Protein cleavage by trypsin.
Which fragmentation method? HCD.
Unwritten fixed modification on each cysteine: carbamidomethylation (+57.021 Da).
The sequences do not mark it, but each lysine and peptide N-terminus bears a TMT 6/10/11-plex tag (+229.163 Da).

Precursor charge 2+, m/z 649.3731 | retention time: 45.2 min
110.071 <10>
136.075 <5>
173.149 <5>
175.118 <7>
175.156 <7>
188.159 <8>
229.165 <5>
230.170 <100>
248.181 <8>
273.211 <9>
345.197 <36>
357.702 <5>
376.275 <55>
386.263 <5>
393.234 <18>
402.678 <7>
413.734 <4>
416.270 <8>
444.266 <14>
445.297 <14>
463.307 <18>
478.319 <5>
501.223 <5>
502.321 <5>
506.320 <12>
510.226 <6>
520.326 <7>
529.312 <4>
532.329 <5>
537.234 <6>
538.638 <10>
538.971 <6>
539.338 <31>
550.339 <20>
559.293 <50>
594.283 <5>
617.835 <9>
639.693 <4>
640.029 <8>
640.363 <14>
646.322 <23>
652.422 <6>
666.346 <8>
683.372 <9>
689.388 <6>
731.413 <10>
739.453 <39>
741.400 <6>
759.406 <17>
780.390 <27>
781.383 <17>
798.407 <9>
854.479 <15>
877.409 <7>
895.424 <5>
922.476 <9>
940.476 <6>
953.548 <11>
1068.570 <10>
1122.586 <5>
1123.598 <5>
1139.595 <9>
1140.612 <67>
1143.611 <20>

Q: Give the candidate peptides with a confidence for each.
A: DVISDYK
Match confidence: probable

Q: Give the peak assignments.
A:
| m/z | ion |
|---|---|
| 136.08 | Y immonium |
| 230.17 | cleaved tag |
| 345.20 | b1 |
| 376.28 | y1 |
| 416.27 | a2 |
| 444.27 | b2 |
| 539.34 | y2 |
| 640.36 | parent-H2O++ |
| 731.41 | a5 |
| 741.40 | y4 |
| 759.41 | b5 |
| 854.48 | y5 |
| 922.48 | b6 |
| 953.55 | y6 |